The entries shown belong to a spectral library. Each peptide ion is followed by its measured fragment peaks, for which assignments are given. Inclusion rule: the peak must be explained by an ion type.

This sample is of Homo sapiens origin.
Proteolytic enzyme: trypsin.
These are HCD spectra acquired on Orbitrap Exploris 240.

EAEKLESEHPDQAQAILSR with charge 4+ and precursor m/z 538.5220
157.134  30 (int(AI-CO))
173.093  27 (a2)
175.119  49 (y1)
185.129  12 (int(AI))
200.104  9 (int(QA))
201.088  35 (b2)
201.124  12 (int(LS))
215.140  23 (int(LE-CO))
243.135  20 (int(LE))
244.664  9 (y4²⁺)
245.126  19 (y2-NH3)
262.151  32 (y2)
335.206  8 (y6-H2O²⁺)
341.147  16 (int(PDQ))
375.236  100 (y3)
488.319  47 (y4)
559.357  68 (y5)
624.282  12 (b11-H2O²⁺)
633.294  26 (b11²⁺)
670.390  15 (y6-NH3)
687.417  10 (y6)
688.313  19 (b12-H2O²⁺)
697.318  23 (b12²⁺)
723.832  11 (b13-H2O²⁺)
724.338  16 (b13-H2O²⁺+i)
732.844  24 (b13²⁺)
1035.485  9 (b9-H2O)
1036.487  11 (b9-H2O+i)
1053.483  14 (b9)
Match confidence: firm, 99%

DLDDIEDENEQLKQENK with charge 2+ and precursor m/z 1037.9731
201.123  90 (a2)
229.118  68 (b2)
231.062  8 (int(DD))
244.093  6 (int(EN))
244.130  8 (y2-NH3)
258.108  6 (int(EQ))
261.155  31 (y2)
326.134  6 (b3-H2O)
344.145  46 (b3)
358.161  7 (int(DIE))
372.188  11 (y3-H2O)
390.198  12 (y3)
459.172  100 (b4)
473.190  6 (int(DDIE))
500.247  11 (y4-H2O)
501.232  17 (y4-NH3)
518.257  29 (y4)
544.263  21 (a5)
572.261  16 (b5)
628.337  5 (y5-H2O)
629.330  9 (y5-NH3)
646.350  43 (y5)
701.302  9 (b6)
759.430  23 (y6)
808.891  11 (y13²⁺)
866.405  6 (y14²⁺)
866.904  9 (y14²⁺+i)
870.461  11 (y7-NH3)
887.501  12 (y7)
945.367  5 (b8)
999.517  5 (y8-NH3)
1016.537  13 (y8)
1028.974  5 (precursor-H2O²⁺)
1029.467  11 (precursor-NH3²⁺)
1113.546  7 (y9-NH3)
1130.584  18 (y9)
1259.625  19 (y10)
1357.628  15 (y11-NH3)
1374.645  29 (y11)
1485.670  10 (y12-H2O)
1486.679  18 (y12-NH3)
1503.688  41 (y12)
1616.784  8 (y13)
Match confidence: firm, 99%

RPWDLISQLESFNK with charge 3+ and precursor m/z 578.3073
173.127  8 (int(IS-CO))
183.113  9 (int(IS-H2O))
199.182  13 (int(LI-CO))
201.123  11 (int(IS))
215.139  15 (int(LE-CO))
216.097  16 (int(SQ))
227.175  10 (int(LI))
229.119  10 (int(DL))
243.133  10 (int(LE))
244.131  7 (y2-NH3)
254.159  7 (b2)
261.157  41 (y2)
399.164  10 (int(PWD))
408.224  12 (y3)
495.258  27 (y4)
555.268  85 (b4)
606.291  8 (y5-H2O)
624.299  20 (y5)
668.350  100 (b5)
737.375  28 (y6)
753.444  21 (a6)
781.434  27 (b6)
848.422  6 (y7-NH3)
850.451  12 (b7-H2O)
865.453  7 (y7)
952.474  19 (y8)
996.533  14 (b8)
Match confidence: firm, 99%

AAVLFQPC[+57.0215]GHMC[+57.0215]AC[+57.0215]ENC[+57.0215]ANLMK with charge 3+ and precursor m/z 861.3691
242.150  100 (b3)
278.154  26 (y2)
327.241  9 (a4)
355.232  25 (b4)
389.218  15 (int(LFQ))
391.236  9 (y3)
452.172  11 (int(PC[+57.0215]GH))
505.282  12 (y4)
576.315  11 (y5)
736.353  10 (y6)
848.328  9 (y14²⁺)
850.388  13 (y7)
968.356  10 (y16-NH3²⁺)
976.874  70 (y16²⁺)
1032.396  17 (y17-NH3²⁺)
1210.509  11 (y10)
1370.526  21 (y11)
1501.589  15 (y12)
1695.641  9 (y14)
Match confidence: firm, 99%